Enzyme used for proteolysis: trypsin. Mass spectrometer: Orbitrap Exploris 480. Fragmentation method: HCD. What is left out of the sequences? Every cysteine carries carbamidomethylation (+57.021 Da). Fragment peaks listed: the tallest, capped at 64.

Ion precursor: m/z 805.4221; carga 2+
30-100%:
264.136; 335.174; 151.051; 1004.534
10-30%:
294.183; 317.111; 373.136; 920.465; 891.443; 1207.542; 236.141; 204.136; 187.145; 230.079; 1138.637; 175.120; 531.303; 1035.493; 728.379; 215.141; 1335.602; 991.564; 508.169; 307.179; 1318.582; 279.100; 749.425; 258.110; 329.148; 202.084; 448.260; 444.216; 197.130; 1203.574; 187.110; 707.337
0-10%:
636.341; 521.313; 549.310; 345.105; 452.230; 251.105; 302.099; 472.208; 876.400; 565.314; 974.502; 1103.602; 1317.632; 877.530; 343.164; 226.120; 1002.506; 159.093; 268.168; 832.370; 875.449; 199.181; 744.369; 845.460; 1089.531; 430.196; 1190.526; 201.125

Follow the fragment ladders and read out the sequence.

The neutral mass is 1608.830 Da for the 2+ precursor at m/z 805.4221.

y series from the C-terminal end, starting value H2O + H+ (19.018):
y2 294.183: +275.165 = possibly F + K
y4 521.313: +227.130 = possibly A + R, or L/I + N, or Q + V
y5 636.341: +115.028 = D
y6 749.425: +113.084 = L/I
y7 877.530: +128.105 = K
y8 991.564: +114.034 = N
y9 1138.637: +147.073 = F
Subtract the last y ion from the whole peptide (MH+): 471.20 = unidentified residues

b ladder (N-terminus first), start = proton (1.007):
b ion 258.110: +257.103 = possibly A + W, or C(+57.02) + P, or E + Q
b ion 373.136: +115.026 = D
b ion 472.208: +99.072 = V
b ion 974.502: +502.294 = unidentified residues
b ion 1089.531: +115.029 = D
b ion 1203.574: +114.043 = N
Delta mass, final b ion to full peptide (MH+ minus water): 388.25 = unidentified residues

Given the precursor mass, the b ion at 1203.574 and the y ion at 294.183 break bonds that are 113.09 apart: L/I

From these steps alone: [257.103]DVFNKLDNL[275.165]. Any L could be I.

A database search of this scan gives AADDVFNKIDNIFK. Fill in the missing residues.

- AAD: calculated 257.101, observed 257.103
- FK: calculated 275.163, observed 275.165
Peptide mass: 1608.815 Da (calculated).

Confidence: 99%
Marked peaks:
| m/z | ion |
|---|---|
| 258.110 | b3 |
| 294.183 | y2 |
| 373.136 | b4 |
| 444.216 | a5 |
| 472.208 | b5 |
| 521.313 | y4 |
| 636.341 | y5 |
| 749.425 | y6 |
| 877.530 | y7 |
| 974.502 | b9 |
| 991.564 | y8 |
| 1089.531 | b10 |
| 1138.637 | y9 |
| 1203.574 | b11 |